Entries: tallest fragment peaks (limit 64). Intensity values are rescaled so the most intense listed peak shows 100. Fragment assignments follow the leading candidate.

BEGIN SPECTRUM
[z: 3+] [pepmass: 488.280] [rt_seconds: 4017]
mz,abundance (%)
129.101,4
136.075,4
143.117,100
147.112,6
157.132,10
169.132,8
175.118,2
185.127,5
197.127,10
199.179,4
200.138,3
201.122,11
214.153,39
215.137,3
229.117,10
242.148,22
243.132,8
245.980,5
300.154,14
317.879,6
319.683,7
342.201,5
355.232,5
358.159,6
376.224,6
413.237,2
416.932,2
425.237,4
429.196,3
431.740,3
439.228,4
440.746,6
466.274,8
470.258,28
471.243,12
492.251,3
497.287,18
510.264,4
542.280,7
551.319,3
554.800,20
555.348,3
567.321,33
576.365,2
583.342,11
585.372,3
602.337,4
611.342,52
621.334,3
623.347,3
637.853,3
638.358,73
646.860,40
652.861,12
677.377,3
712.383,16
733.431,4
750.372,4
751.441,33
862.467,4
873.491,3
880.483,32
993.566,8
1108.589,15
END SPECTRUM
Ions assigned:
147.112	y(1) +K
466.274	y(3) +YR
567.321	y(4) +T
638.358	y(5) +A
319.683	y(5)(2+)
751.441	y(6) +I
376.224	y(6)(2+)
880.483	y(7) +E
440.746	y(7)(2+)
993.566	y(8) +I
497.287	y(8)(2+)
1108.589	y(9) +D
554.800	y(9)(2+)
611.342	y(10)(2+) +L
646.860	y(11)(2+) +A
242.148	b(2) +[Carbamidomethyl]-LA
355.232	b(3) +L
470.258	b(4) +D
583.342	b(5) +I
712.383	b(6) +E
129.101	y(1)-18
621.334	y(5)-17
733.431	y(6)-18
862.467	y(7)-18
431.740	y(7)-18(2+)
602.337	y(10)-18(2+)
637.853	y(11)-18(2+)
143.117	a(1)
214.153	a(2)
555.348	a(5)
157.132	int AL-28
185.127	int AL
201.122	int LD-28
215.137	int IE-28
229.117	int LD
243.132	int IE
300.154	int ALD
342.201	int LDI
358.159	int DIE
413.237	int ALDI
471.243	int LDIE
492.251	int ATYR
136.075	Imm-Y
Best hit: [Carbamidomethyl]-LALDIEIATYRK
Confidence in the match: high, 90%
Chemical formula: C66H111N17O20 | Calculated monoisotopic mass: 1461.8191 Da | Bond coverage: 10 of 11 | Precursor neutral mass: 1461.818 Da

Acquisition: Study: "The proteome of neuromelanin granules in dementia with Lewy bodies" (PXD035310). Taxonomy: Homo sapiens. The protease used was trypsin. Fragmentation was carried out by HCD, with Orbitrap Fusion Lumos as the instrument.